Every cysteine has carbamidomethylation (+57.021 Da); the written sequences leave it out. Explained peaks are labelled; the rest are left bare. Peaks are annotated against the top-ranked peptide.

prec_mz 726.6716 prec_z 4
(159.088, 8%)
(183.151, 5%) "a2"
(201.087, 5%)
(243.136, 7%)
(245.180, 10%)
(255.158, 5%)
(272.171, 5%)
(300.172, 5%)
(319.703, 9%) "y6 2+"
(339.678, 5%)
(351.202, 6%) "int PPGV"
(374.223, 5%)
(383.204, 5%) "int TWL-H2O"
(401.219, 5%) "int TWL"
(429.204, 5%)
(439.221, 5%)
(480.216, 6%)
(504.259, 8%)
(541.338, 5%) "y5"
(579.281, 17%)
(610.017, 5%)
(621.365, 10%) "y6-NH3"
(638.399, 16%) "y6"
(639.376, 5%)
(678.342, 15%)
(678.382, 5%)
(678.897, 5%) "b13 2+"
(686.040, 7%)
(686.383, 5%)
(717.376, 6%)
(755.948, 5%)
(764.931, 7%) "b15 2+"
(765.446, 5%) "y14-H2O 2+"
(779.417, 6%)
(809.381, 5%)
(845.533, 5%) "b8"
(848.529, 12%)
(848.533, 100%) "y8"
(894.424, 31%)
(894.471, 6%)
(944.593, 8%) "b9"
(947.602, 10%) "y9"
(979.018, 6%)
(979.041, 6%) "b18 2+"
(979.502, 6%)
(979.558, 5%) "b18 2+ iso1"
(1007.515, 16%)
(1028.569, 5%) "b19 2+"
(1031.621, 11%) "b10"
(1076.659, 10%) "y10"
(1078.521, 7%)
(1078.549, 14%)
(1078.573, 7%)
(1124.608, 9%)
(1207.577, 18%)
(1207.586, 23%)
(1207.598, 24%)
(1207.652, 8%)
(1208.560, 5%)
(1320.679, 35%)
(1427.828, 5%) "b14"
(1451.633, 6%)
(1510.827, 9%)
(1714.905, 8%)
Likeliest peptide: IPLTLVHAVSPEVATWLEVPLPPGVLR, highly likely
Elemental formula: C138H223N33O35 | Theoretical neutral mass: 2902.6684 Da | Backbone bonds with an ion: 11 of 26 | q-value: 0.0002 | Residues whose order the peaks leave open: I1-A8, P11-V13, W16-L17, P20-L21, P23-R27

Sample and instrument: The sample: organism: Mycobacterium bovis BCG; medium: Sauton medium; extract: SDS-PAGE gel band, in-gel trypsin digest. The protease used was trypsin. Instrument = TripleTOF 5600.